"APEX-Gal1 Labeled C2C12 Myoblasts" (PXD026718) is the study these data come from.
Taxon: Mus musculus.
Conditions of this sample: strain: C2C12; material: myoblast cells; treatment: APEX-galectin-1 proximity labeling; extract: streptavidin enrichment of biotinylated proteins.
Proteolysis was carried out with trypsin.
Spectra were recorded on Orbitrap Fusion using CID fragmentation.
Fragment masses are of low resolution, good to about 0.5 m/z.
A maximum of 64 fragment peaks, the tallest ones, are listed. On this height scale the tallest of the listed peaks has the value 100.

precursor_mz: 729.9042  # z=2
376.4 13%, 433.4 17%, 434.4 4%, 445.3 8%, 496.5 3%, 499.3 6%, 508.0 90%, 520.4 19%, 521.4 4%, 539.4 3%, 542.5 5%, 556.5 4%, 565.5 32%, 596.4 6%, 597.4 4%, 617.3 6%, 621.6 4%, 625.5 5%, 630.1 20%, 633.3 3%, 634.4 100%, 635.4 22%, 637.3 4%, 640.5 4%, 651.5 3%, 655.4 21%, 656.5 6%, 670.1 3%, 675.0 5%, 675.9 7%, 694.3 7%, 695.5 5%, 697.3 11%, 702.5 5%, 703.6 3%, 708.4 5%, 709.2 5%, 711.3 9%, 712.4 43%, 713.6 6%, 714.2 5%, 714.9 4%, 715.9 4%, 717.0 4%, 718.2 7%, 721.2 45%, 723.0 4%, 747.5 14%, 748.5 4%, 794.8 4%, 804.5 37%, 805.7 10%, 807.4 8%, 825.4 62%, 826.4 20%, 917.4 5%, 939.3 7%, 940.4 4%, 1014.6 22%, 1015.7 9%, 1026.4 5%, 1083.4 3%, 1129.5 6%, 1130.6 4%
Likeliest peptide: SLEDPLGINSGK[TMT6plex]
Assignment confidence: 99%
PTMs: a TMT 6/10/11-plex tag on K12 | Backbone bonds with an ion: 9 of 11 | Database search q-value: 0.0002 | Protein: Integrin alpha-1 (Itga1, Q3V3R4) | Residues: 1033-1044 | Taxon: Mus musculus | Observed mass: 1457.794 Da | Residues whose order the peaks leave open: S1-L2, P5-L6
Marked peaks: 376.4 y1; 433.4 y2; 434.4 y2+i; 445.3 b4; 508.0 y8(2+); 520.4 y3; 521.4 y3+i; 565.5 y9(2+); 617.3 y4-NH3; 630.1 y10(2+); 634.4 y4; 635.4 y4+i; 637.3 b6-H2O; 655.4 b6; 656.5 b6+i; 694.3 b7-H2O; 712.4 b7; 721.2 precursor-H2O(2+); 747.5 y5; 748.5 y5+i; 804.5 y6; 805.7 y6+i; 807.4 b8-H2O; 825.4 b8; 826.4 b8+i; 1014.6 y8; 1015.7 y8+i; 1129.5 y9; 1130.6 y9+i